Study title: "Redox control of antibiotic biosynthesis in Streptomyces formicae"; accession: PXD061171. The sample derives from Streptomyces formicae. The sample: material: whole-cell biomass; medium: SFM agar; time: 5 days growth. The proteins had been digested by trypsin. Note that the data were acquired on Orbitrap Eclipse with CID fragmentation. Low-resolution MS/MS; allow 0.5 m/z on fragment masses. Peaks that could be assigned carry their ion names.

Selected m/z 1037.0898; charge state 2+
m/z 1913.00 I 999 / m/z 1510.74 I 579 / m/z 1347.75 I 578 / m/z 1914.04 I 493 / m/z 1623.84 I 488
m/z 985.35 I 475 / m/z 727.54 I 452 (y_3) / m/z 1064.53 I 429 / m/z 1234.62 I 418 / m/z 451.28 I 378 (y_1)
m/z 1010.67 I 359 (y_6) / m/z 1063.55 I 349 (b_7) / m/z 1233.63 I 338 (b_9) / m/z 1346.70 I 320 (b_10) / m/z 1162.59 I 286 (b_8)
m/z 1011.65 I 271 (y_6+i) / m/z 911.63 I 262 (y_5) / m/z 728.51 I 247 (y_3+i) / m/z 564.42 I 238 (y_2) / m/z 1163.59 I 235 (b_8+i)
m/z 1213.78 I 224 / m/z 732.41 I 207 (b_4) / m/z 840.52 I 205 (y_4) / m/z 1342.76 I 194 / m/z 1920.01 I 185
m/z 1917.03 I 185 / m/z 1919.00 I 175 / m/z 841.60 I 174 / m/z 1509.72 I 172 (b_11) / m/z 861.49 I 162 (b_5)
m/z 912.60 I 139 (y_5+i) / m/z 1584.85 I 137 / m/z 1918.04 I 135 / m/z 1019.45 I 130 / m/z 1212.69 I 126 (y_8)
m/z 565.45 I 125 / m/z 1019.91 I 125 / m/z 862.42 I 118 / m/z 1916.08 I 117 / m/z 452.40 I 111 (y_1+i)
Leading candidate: [+304.2071]-GQLEESDVALYLK[+304.2071] (very strong, 99%)
Elemental formula: C81[13C]14H155N17[15N]4O29
Precursor mass error: -0.0 ppm
Matched intensity: 43%
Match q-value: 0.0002
From protein: Zinc ABC transporter, periplasmic-binding protein ZnuA (KY5_2610, A0A291Q7W1)
Protein positions: 82-94
Observed mass: 2072.165 Da
Stretches of unproven order: G1-E4, S6-D7